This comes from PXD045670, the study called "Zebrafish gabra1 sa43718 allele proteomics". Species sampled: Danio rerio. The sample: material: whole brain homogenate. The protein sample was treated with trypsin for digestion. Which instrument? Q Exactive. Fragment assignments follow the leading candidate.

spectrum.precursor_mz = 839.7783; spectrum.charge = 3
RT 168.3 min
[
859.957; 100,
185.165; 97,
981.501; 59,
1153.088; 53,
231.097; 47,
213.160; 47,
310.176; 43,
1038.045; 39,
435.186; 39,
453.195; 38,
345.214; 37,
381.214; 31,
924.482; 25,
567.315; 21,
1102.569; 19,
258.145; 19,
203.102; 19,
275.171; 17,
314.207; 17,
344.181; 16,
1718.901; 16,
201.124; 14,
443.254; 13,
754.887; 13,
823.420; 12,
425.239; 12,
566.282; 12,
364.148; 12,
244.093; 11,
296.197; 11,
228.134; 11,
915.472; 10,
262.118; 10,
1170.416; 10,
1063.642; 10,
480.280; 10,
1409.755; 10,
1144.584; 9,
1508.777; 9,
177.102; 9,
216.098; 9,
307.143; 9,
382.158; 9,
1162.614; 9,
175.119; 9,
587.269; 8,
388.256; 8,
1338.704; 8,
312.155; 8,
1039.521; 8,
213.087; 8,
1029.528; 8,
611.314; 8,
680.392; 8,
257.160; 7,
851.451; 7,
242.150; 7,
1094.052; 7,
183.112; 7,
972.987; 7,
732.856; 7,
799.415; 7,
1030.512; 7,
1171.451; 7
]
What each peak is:
m/z 310.176: y2
m/z 381.214: y3
m/z 480.280: y4
m/z 567.315: y5
m/z 680.392: y6
m/z 1063.642: y9
m/z 1508.777: y13
m/z 754.887: y13(2+)
m/z 1718.901: y15
m/z 859.957: y15(2+)
m/z 924.482: y16(2+)
m/z 981.501: y17(2+)
m/z 1038.045: y18(2+)
m/z 1102.569: y19(2+)
m/z 1153.088: y20(2+)
m/z 213.160: b2
m/z 314.207: b3
m/z 443.254: b4
m/z 799.415: b7
m/z 851.451: y15-NH3(2+)
m/z 915.472: y16-H2O(2+)
m/z 972.987: y17-NH3(2+)
m/z 1029.528: y18-NH3(2+)
m/z 1094.052: y19-NH3(2+)
m/z 1144.584: y20-NH3(2+)
m/z 296.197: b3-H2O
m/z 425.239: b4-H2O
m/z 185.165: a2
m/z 183.112: int(VT-H2O)
m/z 201.124: int(VT)
m/z 203.102: int(TE-CO)
m/z 213.087: int(TE-H2O)
m/z 216.098: int(NE-CO)
m/z 228.134: int(LN)
m/z 231.097: int(TE)
m/z 244.093: int(NE)
m/z 258.145: int(SVA)
m/z 344.181: int(TEL)
Best hit: LVTELNEPLSNEDRNLLSVAYK (prob. 99%)
Monoisotopic mass: 2516.3122 Da
Taxon: Danio rerio
Neutral mass: 2516.313 Da
Order taken from the database: L1-V2, P8-L9, S10-D13, R14-L16, Y21-K22